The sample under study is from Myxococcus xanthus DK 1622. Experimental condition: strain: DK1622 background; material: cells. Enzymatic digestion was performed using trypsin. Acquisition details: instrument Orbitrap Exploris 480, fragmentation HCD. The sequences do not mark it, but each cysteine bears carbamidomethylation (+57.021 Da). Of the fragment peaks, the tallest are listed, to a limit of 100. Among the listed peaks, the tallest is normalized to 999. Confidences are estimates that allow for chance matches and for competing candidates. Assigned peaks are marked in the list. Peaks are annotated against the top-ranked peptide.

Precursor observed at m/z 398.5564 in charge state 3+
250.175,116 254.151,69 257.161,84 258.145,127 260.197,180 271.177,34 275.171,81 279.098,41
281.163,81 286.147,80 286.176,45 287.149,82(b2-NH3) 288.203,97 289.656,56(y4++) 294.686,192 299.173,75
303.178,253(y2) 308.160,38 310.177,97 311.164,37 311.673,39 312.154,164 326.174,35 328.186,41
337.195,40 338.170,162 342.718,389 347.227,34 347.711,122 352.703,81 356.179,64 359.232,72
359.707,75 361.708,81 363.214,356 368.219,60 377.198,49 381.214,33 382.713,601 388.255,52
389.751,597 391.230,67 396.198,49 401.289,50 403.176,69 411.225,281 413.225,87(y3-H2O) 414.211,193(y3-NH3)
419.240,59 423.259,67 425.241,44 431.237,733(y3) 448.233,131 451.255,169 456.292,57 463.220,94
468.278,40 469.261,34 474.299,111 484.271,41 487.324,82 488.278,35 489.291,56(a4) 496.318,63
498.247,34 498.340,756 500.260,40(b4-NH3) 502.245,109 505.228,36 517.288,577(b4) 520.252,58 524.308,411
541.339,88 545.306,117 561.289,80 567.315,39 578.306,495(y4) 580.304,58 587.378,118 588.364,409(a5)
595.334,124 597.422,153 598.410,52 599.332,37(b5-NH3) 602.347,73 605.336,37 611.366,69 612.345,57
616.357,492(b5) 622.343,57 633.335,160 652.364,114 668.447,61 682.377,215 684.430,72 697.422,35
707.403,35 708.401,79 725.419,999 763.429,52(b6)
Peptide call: FRVNVFQQR
Conf.: confident
PTMs: none; Theoretical neutral mass: 1192.6465 Da; Error: +0.7 ppm; Explained intensity: 25%; Bond coverage: 4 of 8; Order not shown by the fragments: F1-N4, Q8-R9